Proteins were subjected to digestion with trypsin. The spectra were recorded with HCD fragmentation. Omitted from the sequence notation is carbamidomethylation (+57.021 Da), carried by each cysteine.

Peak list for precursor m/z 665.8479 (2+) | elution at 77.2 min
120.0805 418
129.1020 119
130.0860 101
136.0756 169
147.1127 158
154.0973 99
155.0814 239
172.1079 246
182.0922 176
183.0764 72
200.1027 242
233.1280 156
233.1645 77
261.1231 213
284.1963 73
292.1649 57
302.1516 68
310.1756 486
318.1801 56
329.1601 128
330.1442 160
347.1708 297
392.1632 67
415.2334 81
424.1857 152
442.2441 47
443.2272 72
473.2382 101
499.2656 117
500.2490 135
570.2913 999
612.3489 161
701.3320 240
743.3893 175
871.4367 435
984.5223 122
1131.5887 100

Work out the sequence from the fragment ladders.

A precursor at m/z 665.8479 with charge 2+ means a neutral mass of 1329.681 Da.

y series | from C-terminus | start H2O + H+ (19.018):
y1 147.1127: +128.0949 = K
y2 310.1756: +163.0629 = Y
y3 473.2382: +163.0626 = Y
y4 570.2913: +97.0531 = P
y5 701.3320: +131.0407 = M
y7 871.4367: +170.1047 = possibly A + V, or G + L/I (order not shown)
y8 984.5223: +113.0856 = L/I
y9 1131.5887: +147.0664 = F
Delta (MH+ - last y): 199.10 = possibly A + Q (order not shown)

Take a proton (1.007) as the start and read the b series from the N-terminus:
b2 200.1027: +199.0954 = possibly A + Q (order not shown)
b3 347.1708: +147.0681 = F

From these steps alone: <gap 199.0954>FL<gap 170.1047>MPYYK. Mass does not tell L from I, so L stands for either.

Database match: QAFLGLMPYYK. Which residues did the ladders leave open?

199.0954 Da is QA, whose residues add up to 199.096.
170.1047 Da is GL, whose residues add up to 170.106.
Its calculated mass is 1329.679 Da, and the precursor gives 1329.681.

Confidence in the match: firm
Interpreted peaks: immonium F at 120.0805, y1-H2O at 129.1020, y1-NH3 at 130.0860, immonium Y at 136.0756, y1 at 147.1127, a2 at 172.1079, b2-H2O at 182.0922, b2-NH3 at 183.0764, b2 at 200.1027, int. PY-CO at 233.1280, int. PY at 261.1231, int. LGL at 284.1963, y2-H2O at 292.1649, int. GLM at 302.1516, y2 at 310.1756, int. FLG at 318.1801, b3-H2O at 329.1601, b3-NH3 at 330.1442, b3 at 347.1708, int. MPY at 392.1632, int. LGLM at 415.2334, int. PYY at 424.1857, b4-H2O at 442.2441, b4-NH3 at 443.2272, y3 at 473.2382, b5-H2O at 499.2656, b5-NH3 at 500.2490, y4 at 570.2913, b6-H2O at 612.3489, y5 at 701.3320, b7-H2O at 743.3893, y7 at 871.4367, y8 at 984.5223, y9 at 1131.5887